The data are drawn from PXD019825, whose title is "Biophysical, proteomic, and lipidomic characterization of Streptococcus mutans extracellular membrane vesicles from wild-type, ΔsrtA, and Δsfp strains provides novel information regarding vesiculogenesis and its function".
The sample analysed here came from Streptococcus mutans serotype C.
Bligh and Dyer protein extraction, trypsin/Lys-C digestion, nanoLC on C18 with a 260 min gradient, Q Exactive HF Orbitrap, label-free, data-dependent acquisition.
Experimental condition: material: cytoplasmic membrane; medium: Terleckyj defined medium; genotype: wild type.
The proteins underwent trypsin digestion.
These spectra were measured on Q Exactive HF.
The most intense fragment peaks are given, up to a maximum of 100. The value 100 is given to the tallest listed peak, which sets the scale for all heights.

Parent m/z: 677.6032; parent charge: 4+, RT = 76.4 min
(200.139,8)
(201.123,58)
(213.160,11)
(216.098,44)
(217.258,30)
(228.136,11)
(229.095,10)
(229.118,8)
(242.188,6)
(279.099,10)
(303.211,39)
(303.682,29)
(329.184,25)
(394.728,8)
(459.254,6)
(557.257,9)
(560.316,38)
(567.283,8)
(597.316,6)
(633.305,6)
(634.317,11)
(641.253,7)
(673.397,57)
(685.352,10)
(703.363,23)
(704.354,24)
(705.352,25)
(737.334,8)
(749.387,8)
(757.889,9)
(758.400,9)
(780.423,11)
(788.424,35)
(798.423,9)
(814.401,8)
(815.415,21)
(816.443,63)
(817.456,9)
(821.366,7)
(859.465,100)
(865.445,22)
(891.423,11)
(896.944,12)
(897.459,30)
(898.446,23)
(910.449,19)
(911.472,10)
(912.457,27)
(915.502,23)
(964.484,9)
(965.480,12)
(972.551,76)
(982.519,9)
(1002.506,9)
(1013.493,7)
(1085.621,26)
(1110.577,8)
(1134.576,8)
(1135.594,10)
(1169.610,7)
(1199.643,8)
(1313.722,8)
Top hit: LKATN(deam)SSLVYDSNNNLIADLGAEKR, 90%
Mods: deamidation on N5 | Elemental formula: C115H191N33O42 | Cleavages seen: 15 of 24 | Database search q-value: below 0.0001 | Protein's organism: Streptococcus mutans | Neutral mass: 2706.384 Da
Assignments:
- 200.139: int KA
- 201.123: int SL
- 213.160: int LV
- 228.136: int NL
- 229.095: int NN
- 229.118: int DL
- 242.188: b2
- 279.099: int YD
- 303.211: y2
- 329.184: int AEK
- 560.316: y5
- 597.316: b11++
- 673.397: y6
- 685.352: b7-H2O
- 703.363: b7
- 749.387: y14-NH3++
- 757.889: y14++
- 788.424: y7
- 798.423: b8-H2O
- 815.415: y15++
- 816.443: b8
- 859.465: y8
- 865.445: y24+++
- 896.944: y16++
- 915.502: b9
- 972.551: y9
- 1085.621: y10
- 1313.722: y12